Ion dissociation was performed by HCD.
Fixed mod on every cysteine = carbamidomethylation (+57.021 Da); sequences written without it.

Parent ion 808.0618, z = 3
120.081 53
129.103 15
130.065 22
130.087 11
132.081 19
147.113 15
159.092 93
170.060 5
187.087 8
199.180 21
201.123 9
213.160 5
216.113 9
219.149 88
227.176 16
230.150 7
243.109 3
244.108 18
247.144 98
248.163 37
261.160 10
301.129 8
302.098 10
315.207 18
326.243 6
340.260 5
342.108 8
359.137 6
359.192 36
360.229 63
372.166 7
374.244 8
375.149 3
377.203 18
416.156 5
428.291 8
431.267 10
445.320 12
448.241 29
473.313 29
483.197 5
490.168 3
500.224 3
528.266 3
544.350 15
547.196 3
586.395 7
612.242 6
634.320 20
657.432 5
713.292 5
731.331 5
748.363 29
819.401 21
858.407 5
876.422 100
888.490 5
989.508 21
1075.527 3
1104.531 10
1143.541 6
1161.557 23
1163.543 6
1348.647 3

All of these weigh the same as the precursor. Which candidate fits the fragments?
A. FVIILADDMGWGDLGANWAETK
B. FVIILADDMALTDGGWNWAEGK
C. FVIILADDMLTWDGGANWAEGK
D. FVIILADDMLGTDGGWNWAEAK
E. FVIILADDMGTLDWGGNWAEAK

(A)
Matches (b and y ions) = 16 for A, 6 for B, 6 for C, 6 for D and 6 for E.

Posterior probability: 0.99
Identified fragments:
- F immonium, 120.08
- y1-H2O+, 129.10
- y1-NH3+, 130.09
- y1+, 147.11
- W immonium, 159.09
- int II-CO, 199.18
- int VI, 213.16
- y4-NH3++, 216.11
- a2+, 219.15
- int II, 227.18
- y2-H2O+, 230.15
- int GAN, 243.11
- int GW, 244.11
- b2+, 247.14
- y2+, 248.16
- int NW, 301.13
- int ADD, 302.10
- int VII, 326.24
- int IIL, 340.26
- int WGD, 359.14
- y3-H2O+, 359.19
- b3+, 360.23
- int ANW, 372.17
- int MGW, 375.15
- y3+, 377.20
- int GWGD, 416.16
- a4+, 445.32
- y4+, 448.24
- b4+, 473.31
- b5+, 586.40
- y5+, 634.32
- b6+, 657.43
- y6-NH3+, 731.33
- y6+, 748.36
- y7+, 819.40
- y8-H2O+, 858.41
- y8+, 876.42
- y9+, 989.51
- y10+, 1104.53
- y11-H2O+, 1143.54
- y11+, 1161.56